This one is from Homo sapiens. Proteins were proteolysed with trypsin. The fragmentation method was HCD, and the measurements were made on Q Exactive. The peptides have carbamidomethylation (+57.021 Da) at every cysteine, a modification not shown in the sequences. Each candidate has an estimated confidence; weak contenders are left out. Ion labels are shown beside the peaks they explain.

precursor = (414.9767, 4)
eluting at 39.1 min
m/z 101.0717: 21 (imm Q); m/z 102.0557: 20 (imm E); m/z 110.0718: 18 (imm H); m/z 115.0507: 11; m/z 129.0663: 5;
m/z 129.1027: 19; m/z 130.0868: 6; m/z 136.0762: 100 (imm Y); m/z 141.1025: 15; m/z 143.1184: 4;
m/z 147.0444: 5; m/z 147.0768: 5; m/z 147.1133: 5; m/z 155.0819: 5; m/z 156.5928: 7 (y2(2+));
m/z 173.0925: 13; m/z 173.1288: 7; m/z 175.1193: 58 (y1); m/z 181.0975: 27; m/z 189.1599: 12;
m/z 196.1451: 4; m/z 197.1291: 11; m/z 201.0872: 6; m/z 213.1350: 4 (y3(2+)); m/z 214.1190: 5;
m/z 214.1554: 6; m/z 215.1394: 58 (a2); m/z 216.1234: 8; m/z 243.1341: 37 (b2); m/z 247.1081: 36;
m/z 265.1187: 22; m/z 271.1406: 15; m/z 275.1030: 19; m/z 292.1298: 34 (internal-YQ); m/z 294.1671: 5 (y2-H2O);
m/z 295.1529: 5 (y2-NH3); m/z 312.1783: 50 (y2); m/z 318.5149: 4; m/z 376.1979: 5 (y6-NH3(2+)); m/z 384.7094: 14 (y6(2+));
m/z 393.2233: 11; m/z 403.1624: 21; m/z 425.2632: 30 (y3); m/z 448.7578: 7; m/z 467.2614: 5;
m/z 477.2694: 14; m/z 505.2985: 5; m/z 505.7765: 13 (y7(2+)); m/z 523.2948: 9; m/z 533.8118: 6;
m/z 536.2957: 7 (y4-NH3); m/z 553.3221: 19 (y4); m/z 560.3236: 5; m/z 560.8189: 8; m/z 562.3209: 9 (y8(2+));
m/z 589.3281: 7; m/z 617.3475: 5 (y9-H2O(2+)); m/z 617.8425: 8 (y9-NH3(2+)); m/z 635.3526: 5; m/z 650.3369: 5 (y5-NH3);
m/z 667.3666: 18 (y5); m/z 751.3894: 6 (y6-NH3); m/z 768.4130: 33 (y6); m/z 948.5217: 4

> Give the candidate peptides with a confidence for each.
LEYQIK[GG]TNQLHR 99%

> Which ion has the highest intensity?
The annotation at m/z 136.0762 is imm Y, which stands for the immonium ion of tyrosine.

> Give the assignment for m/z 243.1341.
m/z 243.1341 is assigned as b2, that is, the first 2 residues (LE), charge 1+.

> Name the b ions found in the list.
b2.

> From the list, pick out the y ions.
y1, y2, y3, y4, y5, y6, y7 and y8.